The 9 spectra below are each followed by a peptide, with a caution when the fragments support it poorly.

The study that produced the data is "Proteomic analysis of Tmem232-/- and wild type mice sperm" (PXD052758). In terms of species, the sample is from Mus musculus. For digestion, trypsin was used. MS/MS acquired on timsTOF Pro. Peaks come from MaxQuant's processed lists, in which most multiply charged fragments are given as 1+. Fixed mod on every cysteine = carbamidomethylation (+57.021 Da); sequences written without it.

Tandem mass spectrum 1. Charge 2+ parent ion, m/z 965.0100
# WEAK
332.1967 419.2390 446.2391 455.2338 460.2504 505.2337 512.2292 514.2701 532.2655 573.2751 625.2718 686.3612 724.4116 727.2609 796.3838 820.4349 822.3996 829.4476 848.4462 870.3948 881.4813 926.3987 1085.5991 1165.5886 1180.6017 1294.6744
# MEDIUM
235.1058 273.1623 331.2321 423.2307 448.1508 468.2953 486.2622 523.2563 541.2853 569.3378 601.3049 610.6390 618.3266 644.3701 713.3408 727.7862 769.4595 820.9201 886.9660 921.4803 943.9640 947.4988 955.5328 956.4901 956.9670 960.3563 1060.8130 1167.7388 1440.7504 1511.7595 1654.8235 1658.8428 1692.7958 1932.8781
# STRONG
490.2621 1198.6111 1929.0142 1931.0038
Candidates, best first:
  SALFAQINQ[Deamidated]GESITHALK (about even, 55%)
  SALFAQIN[Deamidated]QGESITHALK (about even, 40%)
The doubt is over which residue is modified.
Taxon: Mus musculus
Annotation (top candidate): 331.2321 = y3, 468.2953 = y4, 569.3378 = y5, 769.4595 = y7, 955.5328 = y9, 1198.6111 = y11, 921.4803 = y17++, 490.2621 = b5, 618.3266 = b6, 881.4813 = y8-NH3, 1180.6017 = y11-H2O, 1294.6744 = y12-NH3, 820.4349 = y15-H2O++, 820.9201 = y15-NH3++, 601.3049 = b6-NH3, 956.4901 = p-NH3++, 1929.0142 = p, 332.1967 = ALF internal

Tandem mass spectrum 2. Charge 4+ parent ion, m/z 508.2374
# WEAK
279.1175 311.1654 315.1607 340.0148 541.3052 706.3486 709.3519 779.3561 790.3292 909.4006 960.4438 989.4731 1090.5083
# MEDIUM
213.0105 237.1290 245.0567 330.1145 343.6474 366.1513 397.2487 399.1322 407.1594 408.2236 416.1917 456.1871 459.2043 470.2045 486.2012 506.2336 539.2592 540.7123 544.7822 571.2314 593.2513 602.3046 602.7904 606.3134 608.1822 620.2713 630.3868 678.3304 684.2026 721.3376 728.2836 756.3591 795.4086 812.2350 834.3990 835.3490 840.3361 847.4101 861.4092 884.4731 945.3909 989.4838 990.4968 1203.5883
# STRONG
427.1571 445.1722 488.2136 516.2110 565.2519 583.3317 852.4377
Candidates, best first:
  M[Oxidation]D[Dehydrated]ISAPDVDVHGPDWHLK (more likely than not, 65%)
  M[Oxidation]DIS[Dehydrated]APDVDVHGPDWHLK (less likely, 15%)
The doubt is over which residue is modified.
Taxon: Mus musculus
Annotation (top candidate): 397.2487 = y3, 583.3317 = y4, 795.4086 = y6, 852.4377 = y7, 989.4838 = y8, 544.7822 = y9++, 1203.5883 = y10, 602.3046 = y10++, 709.3519 = y12++, 245.0567 = b2, 445.1722 = b4, 516.2110 = b5, 728.2836 = b7, 427.1571 = b4-H2O, 488.2136 = a5, 456.1871 = GPDW internal

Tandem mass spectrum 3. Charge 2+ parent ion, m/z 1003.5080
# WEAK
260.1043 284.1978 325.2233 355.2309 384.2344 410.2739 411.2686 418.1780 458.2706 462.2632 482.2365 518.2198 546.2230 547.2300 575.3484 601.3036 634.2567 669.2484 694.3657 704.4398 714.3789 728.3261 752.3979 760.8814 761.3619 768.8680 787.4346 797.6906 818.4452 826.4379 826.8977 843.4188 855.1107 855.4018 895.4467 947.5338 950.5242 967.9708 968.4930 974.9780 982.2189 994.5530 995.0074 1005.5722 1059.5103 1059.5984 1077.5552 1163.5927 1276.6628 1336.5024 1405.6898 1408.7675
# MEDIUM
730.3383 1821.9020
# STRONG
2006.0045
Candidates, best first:
  AILGMDELSEEDKLTVSR (almost certain, 99%)
Precursor error: -1.2 ppm
Matched intensity: 69%
Bonds covered: 9 of 17
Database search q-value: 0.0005
Taxon: Mus musculus
Annotation: 462.2632 = y4, 575.3484 = y5, 947.5338 = y8, 1163.5927 = y10, 1276.6628 = y11, 1405.6898 = y12, 760.8814 = y13++, 1821.9020 = y16, 355.2309 = b4, 601.3036 = b6, 730.3383 = b7, 843.4188 = b8, 1059.5103 = b10, 694.3657 = y12-H2O++, 995.0074 = p-NH3++, 2006.0045 = p, 284.1978 = ILG internal

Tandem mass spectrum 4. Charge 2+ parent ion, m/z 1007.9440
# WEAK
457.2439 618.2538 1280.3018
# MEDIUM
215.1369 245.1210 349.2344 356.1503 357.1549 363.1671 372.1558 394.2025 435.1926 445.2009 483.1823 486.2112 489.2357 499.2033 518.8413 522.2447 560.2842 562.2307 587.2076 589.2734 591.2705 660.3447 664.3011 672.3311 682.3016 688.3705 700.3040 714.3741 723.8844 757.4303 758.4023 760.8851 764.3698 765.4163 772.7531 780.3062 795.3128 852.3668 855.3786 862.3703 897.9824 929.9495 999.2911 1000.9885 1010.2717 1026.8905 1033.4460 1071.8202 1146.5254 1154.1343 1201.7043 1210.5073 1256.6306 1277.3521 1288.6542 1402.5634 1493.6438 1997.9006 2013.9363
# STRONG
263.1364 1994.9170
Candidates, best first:
  CQPNSIFGESMIEMGAPF (more likely than not, 75%)
Annotation: 263.1364 = y2, 522.2447 = y5, 764.3698 = y7, 700.3040 = b6, 1033.4460 = b9, 1493.6438 = b13, 682.3016 = b6-H2O

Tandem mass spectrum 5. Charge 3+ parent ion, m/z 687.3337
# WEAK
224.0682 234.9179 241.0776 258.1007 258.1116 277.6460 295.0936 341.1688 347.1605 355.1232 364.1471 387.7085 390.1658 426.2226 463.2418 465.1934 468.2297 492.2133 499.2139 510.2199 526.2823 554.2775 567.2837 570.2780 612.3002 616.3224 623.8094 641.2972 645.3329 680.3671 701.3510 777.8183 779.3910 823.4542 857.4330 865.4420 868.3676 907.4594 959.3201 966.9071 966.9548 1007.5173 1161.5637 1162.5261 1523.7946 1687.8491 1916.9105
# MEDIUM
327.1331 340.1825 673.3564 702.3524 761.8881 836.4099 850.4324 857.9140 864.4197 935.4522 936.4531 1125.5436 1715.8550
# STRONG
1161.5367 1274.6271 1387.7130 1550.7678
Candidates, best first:
  RHPYFYAPELLYYAEQ (almost certain, 99%)
Precursor error: -2.3 ppm
Matched intensity: 61%
Bonds covered: 9 of 15
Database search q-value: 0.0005
Taxon: Mus musculus
Annotation: 347.1605 = y3, 510.2199 = y4, 1125.5436 = y9, 554.2775 = b4, 277.6460 = b4++, 701.3510 = b5, 864.4197 = b6, 935.4522 = b7, 468.2297 = b7++, 1161.5367 = b9, 1274.6271 = b10, 1387.7130 = b11, 1550.7678 = b12, 857.4330 = b13++, 258.1116 = y2-H2O, 492.2133 = y4-H2O, 673.3564 = a5, 907.4594 = a7, 327.1331 = YY internal, 364.1471 = YAE internal, 936.4531 = b7 iso1

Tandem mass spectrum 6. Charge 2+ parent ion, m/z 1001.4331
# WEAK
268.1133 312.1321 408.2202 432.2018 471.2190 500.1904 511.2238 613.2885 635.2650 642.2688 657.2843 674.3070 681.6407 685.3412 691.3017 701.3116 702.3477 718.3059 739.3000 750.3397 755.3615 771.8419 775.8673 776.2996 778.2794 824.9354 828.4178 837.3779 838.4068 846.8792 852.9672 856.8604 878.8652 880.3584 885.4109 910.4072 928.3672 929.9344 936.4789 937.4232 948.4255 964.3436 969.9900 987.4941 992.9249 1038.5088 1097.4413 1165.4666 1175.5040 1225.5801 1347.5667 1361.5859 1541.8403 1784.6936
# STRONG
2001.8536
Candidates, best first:
  FSGWYDADLSPAGHEEAK and a sodium ion in place of a proton (+21.982 Da), position not fixed by the fragments (about even, 40%)
Annotation: 613.2885 = y5, 838.4068 = y8, 1038.5088 = y10, 1361.5859 = y13, 778.2794 = b6, 964.3436 = b8, 1784.6936 = b16, 928.3672 = b17++, 846.8792 = y15-H2O++, 992.9249 = p-NH3++, 2001.8536 = p

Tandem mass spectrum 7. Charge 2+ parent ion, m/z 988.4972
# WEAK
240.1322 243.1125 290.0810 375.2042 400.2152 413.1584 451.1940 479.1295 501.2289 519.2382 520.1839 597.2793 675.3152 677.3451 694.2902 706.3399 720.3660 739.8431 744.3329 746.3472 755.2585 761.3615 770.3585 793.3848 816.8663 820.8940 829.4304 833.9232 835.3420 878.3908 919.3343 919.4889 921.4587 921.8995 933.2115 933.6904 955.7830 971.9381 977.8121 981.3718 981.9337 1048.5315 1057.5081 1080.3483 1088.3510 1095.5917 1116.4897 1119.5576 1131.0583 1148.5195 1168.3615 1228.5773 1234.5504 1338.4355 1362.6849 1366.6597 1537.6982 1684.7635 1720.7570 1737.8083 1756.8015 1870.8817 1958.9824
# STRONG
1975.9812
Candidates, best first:
  DLEKEELAEELASSLSGR (about even, 60%)
Annotation: 677.3451 = y7, 919.4889 = y9, 1048.5315 = y10, 1119.5576 = y11, 744.3329 = b6, 1057.5081 = b9, 597.2793 = b5-H2O, 820.8940 = b15-NH3++, 1975.9812 = p

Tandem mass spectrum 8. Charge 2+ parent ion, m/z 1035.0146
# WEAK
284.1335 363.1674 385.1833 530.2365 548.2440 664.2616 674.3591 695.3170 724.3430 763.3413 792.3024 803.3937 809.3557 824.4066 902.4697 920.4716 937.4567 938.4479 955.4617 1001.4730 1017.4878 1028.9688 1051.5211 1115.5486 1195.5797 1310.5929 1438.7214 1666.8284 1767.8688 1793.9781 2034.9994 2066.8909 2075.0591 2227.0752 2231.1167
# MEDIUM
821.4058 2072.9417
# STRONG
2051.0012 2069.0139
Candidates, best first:
  W[Oxidation]VTYFNKPDIDAWELR (about even, 40%)
Annotation: 674.3591 = y5, 902.4697 = y7, 1017.4878 = y8, 1666.8284 = y13, 1767.8688 = y14, 955.4617 = b7, 385.1833 = b3-H2O, 548.2440 = b4-H2O, 695.3170 = b5-H2O, 809.3557 = b6-H2O, 937.4567 = b7-H2O, 938.4479 = b7-NH3, 2069.0139 = p

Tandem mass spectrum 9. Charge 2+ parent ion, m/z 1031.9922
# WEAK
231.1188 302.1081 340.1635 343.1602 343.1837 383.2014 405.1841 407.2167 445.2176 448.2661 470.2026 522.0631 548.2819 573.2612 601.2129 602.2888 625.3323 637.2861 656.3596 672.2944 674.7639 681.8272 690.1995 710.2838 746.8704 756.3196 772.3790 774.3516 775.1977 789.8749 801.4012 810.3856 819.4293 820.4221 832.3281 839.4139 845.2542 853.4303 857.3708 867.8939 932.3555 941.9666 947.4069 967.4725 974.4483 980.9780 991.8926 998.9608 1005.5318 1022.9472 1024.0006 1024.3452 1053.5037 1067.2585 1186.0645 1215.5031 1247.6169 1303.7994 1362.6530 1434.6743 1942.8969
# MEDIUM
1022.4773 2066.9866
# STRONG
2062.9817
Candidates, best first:
  MVVNEGADGGQSVYHIHLH (highly likely, 85%)
Precursor error: +0.4 ppm
Matched intensity: 36%
Bonds covered: 8 of 18
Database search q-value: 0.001
Taxon: Mus musculus
Annotation: 656.3596 = y5, 819.4293 = y6, 1005.5318 = y8, 1247.6169 = y11, 1362.6530 = y12, 681.8272 = y12++, 810.3856 = y15++, 231.1188 = b2, 573.2612 = b5, 2062.9817 = p